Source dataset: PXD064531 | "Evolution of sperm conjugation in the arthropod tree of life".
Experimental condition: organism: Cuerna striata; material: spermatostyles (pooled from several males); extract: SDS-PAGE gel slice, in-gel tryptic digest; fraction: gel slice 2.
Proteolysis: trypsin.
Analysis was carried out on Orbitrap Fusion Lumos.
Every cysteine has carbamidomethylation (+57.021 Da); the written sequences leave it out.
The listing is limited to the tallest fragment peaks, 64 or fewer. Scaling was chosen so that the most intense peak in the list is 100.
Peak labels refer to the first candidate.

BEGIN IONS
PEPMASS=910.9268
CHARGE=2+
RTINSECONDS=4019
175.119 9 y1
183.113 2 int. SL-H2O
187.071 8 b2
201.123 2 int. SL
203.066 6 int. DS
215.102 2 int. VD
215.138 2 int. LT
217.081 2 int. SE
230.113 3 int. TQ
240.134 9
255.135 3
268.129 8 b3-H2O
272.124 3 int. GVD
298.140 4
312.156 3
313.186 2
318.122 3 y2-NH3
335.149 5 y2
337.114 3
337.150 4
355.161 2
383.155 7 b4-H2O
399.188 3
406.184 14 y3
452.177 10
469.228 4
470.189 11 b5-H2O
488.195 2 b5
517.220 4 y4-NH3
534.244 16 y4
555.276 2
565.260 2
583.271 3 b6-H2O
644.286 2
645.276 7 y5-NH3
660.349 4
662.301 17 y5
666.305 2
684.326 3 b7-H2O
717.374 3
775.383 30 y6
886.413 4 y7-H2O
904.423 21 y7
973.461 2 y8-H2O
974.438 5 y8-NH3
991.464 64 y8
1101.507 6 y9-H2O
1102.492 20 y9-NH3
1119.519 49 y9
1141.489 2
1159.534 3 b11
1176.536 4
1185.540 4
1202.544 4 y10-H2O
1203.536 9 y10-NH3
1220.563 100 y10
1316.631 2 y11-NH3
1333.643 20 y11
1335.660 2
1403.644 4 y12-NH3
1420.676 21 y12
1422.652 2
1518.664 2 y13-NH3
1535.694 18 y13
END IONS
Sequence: EGVDSLTQSELQQACR
Assignment confidence: very high, 99%
PTMs: only the fixed ones | Molecular formula: C72H121N23O30S | Monoisotopic mass: 1819.8370 Da | Error: +1.1 ppm | Share of listed intensity explained: 87% | Cleavages seen: 14 of 15 | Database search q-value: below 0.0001 | Protein match: Letm1 RBD domain-containing protein (g.16804, A0A1B6F424) | Neutral mass: 1819.839 Da | Order not shown by the fragments: E1-G2